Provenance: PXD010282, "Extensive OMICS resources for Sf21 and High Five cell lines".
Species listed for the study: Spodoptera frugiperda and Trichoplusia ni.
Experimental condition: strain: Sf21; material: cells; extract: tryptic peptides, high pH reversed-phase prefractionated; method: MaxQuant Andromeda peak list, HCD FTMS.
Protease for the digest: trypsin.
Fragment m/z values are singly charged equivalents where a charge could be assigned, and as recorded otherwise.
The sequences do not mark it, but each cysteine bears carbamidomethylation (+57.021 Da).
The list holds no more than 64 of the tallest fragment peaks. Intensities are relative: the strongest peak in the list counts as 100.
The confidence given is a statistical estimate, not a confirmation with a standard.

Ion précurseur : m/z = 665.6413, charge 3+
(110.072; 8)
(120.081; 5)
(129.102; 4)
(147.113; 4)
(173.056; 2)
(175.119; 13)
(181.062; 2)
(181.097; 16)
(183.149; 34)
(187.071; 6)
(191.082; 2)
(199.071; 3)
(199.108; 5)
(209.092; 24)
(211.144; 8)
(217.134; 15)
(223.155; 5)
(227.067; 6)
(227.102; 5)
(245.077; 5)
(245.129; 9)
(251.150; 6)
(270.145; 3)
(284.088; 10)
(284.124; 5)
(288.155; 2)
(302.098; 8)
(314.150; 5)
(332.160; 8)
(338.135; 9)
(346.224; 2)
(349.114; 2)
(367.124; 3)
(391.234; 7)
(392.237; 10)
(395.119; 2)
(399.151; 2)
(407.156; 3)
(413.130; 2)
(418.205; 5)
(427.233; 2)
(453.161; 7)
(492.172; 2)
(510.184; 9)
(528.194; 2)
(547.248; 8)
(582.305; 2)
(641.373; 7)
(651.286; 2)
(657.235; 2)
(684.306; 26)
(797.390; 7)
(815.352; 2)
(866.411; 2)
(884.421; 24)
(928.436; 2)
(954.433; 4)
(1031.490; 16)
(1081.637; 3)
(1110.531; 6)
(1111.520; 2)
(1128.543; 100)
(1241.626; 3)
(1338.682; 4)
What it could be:
1. EPEDGEPIPFSIHEQDR 0.99
PTMs: none
Calculated mass: 1993.9017 Da
Mass error: +0.2 ppm
Explained intensity: 82%
Assigned peaks:
110.072: imm H
120.081: imm F
173.056: int DG
175.119: y1+
183.149: int PI-CO
187.071: int GE
199.108: a2+
209.092: b2-H2O+
211.144: int PI
217.134: int PF-CO
223.155: int IH-CO
227.067: int ED-H2O
227.102: b2+
245.077: int ED
245.129: int PF
251.150: int IH
284.088: int EDG-H2O
284.124: int GEP
302.098: int EDG
314.150: int PFS-H2O
332.160: int PFS
338.135: b3-H2O+
399.151: int PEDG
418.205: y3+
453.161: b4-H2O+
510.184: b5-H2O+
528.194: b5+
547.248: y4+
582.305: int PFSIH
657.235: b6+
684.306: y5+
797.390: y6+
866.411: y7-H2O+
884.421: y7+
1031.490: y8+
1110.531: y9-H2O+
1111.520: y9-NH3+
1128.543: y9+
1241.626: y10+
1338.682: y11+